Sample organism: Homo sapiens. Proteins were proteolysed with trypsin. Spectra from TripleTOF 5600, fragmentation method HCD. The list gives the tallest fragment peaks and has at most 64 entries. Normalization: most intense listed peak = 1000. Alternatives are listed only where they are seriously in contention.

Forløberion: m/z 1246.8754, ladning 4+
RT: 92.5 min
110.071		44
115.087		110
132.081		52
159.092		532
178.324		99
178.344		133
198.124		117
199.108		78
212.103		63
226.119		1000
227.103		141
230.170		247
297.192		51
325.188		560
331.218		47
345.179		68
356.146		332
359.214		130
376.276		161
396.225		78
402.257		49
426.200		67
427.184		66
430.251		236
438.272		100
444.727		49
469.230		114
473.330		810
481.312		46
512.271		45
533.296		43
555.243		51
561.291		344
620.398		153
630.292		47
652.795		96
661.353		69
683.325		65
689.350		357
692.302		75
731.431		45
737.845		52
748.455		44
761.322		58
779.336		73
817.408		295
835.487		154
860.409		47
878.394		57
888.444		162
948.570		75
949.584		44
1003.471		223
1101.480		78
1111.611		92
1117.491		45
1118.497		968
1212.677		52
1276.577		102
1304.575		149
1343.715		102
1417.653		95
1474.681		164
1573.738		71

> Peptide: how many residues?
40 residues.

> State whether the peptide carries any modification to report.
Yes, this peptide has a TMT 6/10/11-plex tag on the N-terminus and a TMT 6/10/11-plex tag on K40.

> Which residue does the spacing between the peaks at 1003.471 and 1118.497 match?
Measured gap 115.026 versus residue mass 115.027: a match to aspartate (D).

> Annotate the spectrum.
376.276 y1 +K(tmt)
473.330 y2 +P
620.398 y3 +F
748.455 y4 +Q
835.487 y5 +S
948.570 y6 +L
1212.677 y8 +TY
1343.715 y9 +M
359.214 b1 +(tmt)-E
430.251 b2 +A
561.291 b3 +M
689.350 b4 +Q
817.408 b5 +Q
888.444 b6 +A
1003.471 b7 +D
1118.497 b8 +D
1304.575 b9 +W
1417.653 b10 +L
1474.681 b11 +G
1573.738 b12 +V
731.431 y4-NH3
1101.480 b8-NH3
331.218 a1
402.257 a2
533.296 a3
661.353 a4
1276.577 a9
198.124 internal-PQ-CO
199.108 internal-PE-CO
212.103 internal-PN
226.119 internal-PQ
227.103 internal-PE
325.188 internal-VPQ
356.146 internal-PEE
426.200 internal-VDPN
427.184 internal-APEE
438.272 internal-PQVI
469.230 internal-PEEI
555.243 internal-PNVDE
683.325 internal-PEEIVD
692.302 internal-PNVDEH
110.071 Imm-H
159.092 Imm-W
230.170 whole tag

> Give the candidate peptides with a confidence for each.
1. (tmt)-EAMQQADDWLGVPQVIAPEEIVDPNVDEHSVMTYLSQFPK(tmt) (prob. 99%)

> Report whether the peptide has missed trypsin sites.
Zero.

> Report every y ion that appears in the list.
y1, y2, y3, y4, y5, y6, y8 and y9.

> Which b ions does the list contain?
b1, b2, b3, b4, b5, b6, b7, b8, b9, b10, b11 and b12.